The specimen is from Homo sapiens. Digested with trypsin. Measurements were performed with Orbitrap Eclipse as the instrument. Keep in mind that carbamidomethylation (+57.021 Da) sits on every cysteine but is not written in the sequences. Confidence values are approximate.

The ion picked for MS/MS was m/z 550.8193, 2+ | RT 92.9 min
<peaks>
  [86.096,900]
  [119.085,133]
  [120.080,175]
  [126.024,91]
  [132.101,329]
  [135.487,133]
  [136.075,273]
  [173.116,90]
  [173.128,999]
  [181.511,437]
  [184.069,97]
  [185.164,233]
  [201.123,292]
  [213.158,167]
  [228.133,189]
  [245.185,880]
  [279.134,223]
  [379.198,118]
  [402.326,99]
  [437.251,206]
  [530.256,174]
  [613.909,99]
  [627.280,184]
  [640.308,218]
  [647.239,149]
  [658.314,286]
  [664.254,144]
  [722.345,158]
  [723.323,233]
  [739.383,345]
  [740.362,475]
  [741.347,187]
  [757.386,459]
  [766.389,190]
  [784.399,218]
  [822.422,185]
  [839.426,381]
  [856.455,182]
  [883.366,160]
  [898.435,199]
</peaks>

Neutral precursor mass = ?
1099.624 Da, i.e. (m/z − 1.00728) × 2.

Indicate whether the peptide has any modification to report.
Modifications to report: none.

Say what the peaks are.
132.101: y1 +L, 245.185: y2 +L, 228.133: b2 +LN, 530.256: b5 +SNT, 658.314: b6 +Q, 757.386: b7 +V, 856.455: b8 +V, 640.308: b6-H2O, 740.362: b7-NH3, 839.426: b8-NH3, 185.164: internal VL-CO, 213.158: internal VL, 86.096: immonium L/I

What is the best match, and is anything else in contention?
LNSNTQVVLL (very strong)

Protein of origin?
Eukaryotic initiation factor 4A-I (EIF4A1, P60842), residues 203 to 212.

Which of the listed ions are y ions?
y1 and y2.

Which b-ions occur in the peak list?
b2, b5, b6, b7 and b8.